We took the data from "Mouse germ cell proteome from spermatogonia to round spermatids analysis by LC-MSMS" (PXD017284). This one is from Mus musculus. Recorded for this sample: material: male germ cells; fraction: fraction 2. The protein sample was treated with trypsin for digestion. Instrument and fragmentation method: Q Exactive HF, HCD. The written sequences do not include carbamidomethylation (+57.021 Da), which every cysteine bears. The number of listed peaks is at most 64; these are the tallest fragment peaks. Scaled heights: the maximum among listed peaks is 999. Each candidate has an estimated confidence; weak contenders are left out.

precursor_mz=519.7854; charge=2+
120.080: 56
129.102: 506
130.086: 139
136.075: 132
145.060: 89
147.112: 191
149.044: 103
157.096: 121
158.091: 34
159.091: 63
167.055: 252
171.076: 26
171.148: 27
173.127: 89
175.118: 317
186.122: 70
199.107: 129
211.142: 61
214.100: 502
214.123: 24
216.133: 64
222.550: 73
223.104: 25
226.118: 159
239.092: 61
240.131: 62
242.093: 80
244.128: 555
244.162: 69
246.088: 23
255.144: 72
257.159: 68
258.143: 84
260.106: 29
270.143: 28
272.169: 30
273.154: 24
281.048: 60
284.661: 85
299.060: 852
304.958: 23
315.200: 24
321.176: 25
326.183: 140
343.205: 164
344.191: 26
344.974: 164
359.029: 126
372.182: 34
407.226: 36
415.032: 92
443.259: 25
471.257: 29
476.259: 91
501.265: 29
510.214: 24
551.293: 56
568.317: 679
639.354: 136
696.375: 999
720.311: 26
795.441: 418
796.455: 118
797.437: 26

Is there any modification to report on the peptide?
No, nothing to report.

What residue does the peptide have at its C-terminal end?
Arginine, R.

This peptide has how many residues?
Residues: 11.

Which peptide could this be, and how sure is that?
{"SGVVGAPQPAR": 0.99}

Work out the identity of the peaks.
b8: 696.375
b7: 568.317
b3: 244.128
internal GV-CO: 129.102
y8: 795.441
y1: 175.118
y3: 343.205
b3-H2O: 226.118
y3-NH3: 326.183
y6: 639.354
internal GV: 157.096
b2: 145.060
y5^2: 284.661
a3: 216.133
y5-NH3: 551.293
y1-NH3: 158.091
b6: 471.257
a6: 443.259

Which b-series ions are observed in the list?
b2, b3, b6, b7 and b8.

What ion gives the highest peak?
What appears at m/z 696.375 is b8, namely the first 8 residues (SGVVGAPQ), charge 1+.